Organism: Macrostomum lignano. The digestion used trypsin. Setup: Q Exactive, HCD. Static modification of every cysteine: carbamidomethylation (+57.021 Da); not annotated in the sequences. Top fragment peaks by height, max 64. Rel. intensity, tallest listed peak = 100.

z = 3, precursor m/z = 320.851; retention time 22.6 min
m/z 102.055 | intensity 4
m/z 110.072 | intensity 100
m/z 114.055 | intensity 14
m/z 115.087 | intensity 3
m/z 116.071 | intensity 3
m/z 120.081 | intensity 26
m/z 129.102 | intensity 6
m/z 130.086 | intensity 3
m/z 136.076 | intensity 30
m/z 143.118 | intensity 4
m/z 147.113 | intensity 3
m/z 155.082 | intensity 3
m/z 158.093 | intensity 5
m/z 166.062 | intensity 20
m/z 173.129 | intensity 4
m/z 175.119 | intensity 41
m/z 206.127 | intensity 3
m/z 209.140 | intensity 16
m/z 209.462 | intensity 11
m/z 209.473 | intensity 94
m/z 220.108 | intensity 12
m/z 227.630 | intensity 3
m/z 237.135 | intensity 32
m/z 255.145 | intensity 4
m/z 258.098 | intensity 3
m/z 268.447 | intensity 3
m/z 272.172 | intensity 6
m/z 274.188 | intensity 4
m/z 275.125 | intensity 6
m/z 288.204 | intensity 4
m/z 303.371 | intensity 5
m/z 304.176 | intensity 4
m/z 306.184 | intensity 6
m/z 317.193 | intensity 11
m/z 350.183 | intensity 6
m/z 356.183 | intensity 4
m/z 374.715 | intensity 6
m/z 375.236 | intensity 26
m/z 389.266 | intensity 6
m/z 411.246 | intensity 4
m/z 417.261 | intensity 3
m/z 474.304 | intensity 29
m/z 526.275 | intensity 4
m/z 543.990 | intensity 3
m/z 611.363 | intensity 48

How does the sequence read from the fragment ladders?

Neutral mass 959.531 Da (precursor m/z 320.851, 3+).

The y ions, taken from the C-terminus, build up from water plus a proton (19.018):
y1 175.119: +156.101 = R
y2 288.204: +113.085 = L/I
y3 375.236: +87.032 = S
y4 474.304: +99.068 = V
y5 611.363: +137.059 = H
Remainder from the last y ion to MH+: 349.18 = a stretch of undetermined residues

From the N-terminus, the b series, with one proton (1.007) as its origin:
b1 114.055: +113.048 = A with the terminal +42.01
b3 350.183: +236.128 = a gap that could be H + V

Reading, N- to C-terminus: [+42.0106]-A[236.128]HVSLR (unresolved stretches are given as masses). Mass does not tell L from I, so L stands for either.

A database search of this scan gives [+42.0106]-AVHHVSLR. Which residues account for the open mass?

VH weighs 236.127, for the gap of 236.128.
Peptide mass: 959.530 Da (calculated).

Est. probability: 99%
Identified fragments:
- immonium H, 110.07
- b1, 114.06
- y1-NH3, 158.09
- y1, 175.12
- internal-VH-CO, 209.14
- internal-VH, 237.14
- internal-HH, 275.13
- y2, 288.20
- y5++, 306.18
- b3, 350.18
- y6++, 374.72
- y3, 375.24
- y4, 474.30
- y5, 611.36